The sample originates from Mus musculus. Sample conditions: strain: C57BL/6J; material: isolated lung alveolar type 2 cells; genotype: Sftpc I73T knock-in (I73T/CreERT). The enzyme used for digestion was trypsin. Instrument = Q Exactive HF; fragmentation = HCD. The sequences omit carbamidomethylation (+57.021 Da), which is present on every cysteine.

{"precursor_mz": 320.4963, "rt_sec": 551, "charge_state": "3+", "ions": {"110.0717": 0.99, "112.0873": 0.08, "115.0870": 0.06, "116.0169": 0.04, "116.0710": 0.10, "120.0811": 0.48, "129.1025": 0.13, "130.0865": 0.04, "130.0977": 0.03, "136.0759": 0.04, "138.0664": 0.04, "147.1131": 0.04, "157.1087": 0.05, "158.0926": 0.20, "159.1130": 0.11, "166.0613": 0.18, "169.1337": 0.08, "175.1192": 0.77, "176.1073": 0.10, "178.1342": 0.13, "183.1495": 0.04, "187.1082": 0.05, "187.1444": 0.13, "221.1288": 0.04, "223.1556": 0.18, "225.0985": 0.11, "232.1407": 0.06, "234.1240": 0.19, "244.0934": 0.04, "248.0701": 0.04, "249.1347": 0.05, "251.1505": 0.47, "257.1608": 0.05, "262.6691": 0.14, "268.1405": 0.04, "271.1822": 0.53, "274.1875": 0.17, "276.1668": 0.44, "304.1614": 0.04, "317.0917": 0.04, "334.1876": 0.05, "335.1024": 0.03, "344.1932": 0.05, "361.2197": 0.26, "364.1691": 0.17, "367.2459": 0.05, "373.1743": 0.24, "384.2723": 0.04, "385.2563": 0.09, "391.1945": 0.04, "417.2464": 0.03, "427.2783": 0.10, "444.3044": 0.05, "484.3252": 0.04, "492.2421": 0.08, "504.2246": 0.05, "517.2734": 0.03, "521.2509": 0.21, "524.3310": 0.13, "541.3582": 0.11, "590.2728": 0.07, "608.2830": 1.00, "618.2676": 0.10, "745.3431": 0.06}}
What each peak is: 175.1192 [y1 +R], 274.1875 [y2 +V], 361.2197 [y3 +S], 521.2509 [y4 +C], 608.2830 [y5 +S], 745.3431 [y6 +H], 373.1743 [y6 2+], 157.1087 [y1-H2O], 158.0926 [y1-NH3], 257.1608 [y2-NH3], 344.1932 [y3-NH3], 504.2246 [y4-NH3], 590.2728 [y5-H2O], 364.1691 [y6-H2O 2+], 334.1876 [b3-H2O], 187.1444 [a2], 159.1130 [internal SV-CO], 187.1082 [internal SV], 223.1556 [internal LH-CO], 225.0985 [internal HS], 248.0701 [internal SC], 251.1505 [internal LH], 317.0917 [internal SCS-H2O], 335.1024 [internal SCS], 110.0717 [H immonium], 112.0873 [R-NH3 immonium]
Sequence: TLHSCSVR
Posterior probability: 0.99
Formula: C38H66N14O13S
Calculated mass: 958.4654 Da
Error: +1.7 ppm
Intensity explained: 59%
Cleavages seen: 6 of 7
Protein's organism: Mus musculus
Observed mass: 958.467 Da